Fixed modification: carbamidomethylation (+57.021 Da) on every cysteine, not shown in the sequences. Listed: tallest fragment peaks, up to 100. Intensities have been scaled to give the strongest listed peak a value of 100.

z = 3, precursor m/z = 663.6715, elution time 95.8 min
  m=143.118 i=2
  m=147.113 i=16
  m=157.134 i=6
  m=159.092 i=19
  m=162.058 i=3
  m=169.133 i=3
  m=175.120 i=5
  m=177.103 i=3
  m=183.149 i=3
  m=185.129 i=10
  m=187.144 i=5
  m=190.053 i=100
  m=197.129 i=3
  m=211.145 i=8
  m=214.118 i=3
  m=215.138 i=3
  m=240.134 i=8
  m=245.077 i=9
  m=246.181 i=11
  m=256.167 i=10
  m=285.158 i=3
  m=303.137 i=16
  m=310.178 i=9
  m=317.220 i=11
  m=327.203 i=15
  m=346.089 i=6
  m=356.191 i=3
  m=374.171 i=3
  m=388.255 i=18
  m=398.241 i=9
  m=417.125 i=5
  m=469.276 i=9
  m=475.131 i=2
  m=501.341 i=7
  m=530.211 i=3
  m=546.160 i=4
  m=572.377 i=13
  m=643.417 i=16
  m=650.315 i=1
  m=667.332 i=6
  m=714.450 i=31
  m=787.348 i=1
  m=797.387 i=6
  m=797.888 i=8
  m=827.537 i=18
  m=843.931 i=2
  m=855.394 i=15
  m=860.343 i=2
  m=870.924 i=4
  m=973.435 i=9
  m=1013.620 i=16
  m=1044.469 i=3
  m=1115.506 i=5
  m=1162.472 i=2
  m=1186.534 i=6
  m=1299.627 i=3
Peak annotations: 190.05 is b1; 714.45 is y8; 159.09 is W immonium; 388.26 is y4; 827.54 is y9; 147.11 is y1; 1013.62 is y10; 643.42 is y7; 303.14 is b2; 327.20 is int(LAAA); 572.38 is y6; 317.22 is y3; 246.18 is y2; 256.17 is int(LAA); 185.13 is int(IA); 310.18 is b3-CH4SO; 245.08 is int(DE); 501.34 is y5; 157.13 is int(IA-CO); 346.09 is int(DDD); 417.13 is int(ADDD); 214.12 is int(AAA); 162.06 is a1; 374.17 is b3; 1162.47 is b9; 843.93 is y16^2; 475.13 is int(DDDE)
Proposed peptides: {"(+42.01)-M(+15.99)IADDDEKWLAAAIAAVK": 0.99}
Modified residues: acetylation on the N-terminus and oxidation on M1
Molecular formula: C88H141N21O29S
Mass error: +0.1 ppm
Observed mass: 1987.993 Da
Residues the ladder does not order: D4-K8

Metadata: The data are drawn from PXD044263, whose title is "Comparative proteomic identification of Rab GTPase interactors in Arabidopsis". This one is from Arabidopsis thaliana. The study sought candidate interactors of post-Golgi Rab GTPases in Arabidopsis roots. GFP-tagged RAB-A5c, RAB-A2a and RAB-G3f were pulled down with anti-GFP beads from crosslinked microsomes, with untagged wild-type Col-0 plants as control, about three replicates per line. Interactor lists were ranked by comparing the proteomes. Enzyme: trypsin. Note that the instrument was Q Exactive.